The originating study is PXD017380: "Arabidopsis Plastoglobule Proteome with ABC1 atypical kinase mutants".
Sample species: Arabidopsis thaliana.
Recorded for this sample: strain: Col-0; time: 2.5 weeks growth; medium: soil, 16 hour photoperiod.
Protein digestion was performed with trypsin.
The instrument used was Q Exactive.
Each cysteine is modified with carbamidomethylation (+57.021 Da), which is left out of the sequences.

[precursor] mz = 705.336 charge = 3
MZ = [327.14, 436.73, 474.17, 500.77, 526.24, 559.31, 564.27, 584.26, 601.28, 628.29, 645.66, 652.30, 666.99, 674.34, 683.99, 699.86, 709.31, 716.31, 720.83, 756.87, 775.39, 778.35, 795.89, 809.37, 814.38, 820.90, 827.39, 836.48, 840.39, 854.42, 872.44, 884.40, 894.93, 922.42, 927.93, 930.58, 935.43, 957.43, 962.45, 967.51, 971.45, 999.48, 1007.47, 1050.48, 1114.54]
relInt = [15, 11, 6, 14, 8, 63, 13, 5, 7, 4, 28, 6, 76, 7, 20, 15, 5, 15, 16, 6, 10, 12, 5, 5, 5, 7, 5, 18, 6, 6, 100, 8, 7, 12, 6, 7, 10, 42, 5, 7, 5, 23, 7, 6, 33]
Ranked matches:
  DPNM[+15.9949]KNPWDKPTDPDSIK - 99%
Chemical formula: C91H140N24O32S
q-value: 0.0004
Species: Arabidopsis thaliana
Measured neutral mass: 2112.986 Da
Ion assignments: 436.73 -> y8^2; 474.17 -> b4; 500.77 -> y9^2; 559.31 -> y5; 601.28 -> int. PNM[+15.9949]KN; 666.99 -> y17^3; 674.34 -> y6; 699.86 -> y12^2; 716.31 -> b6; 720.83 -> b12^2; 756.87 -> y13^2; 775.39 -> y7; 778.35 -> b13^2; 872.44 -> y8; 935.43 -> b8-CH4SO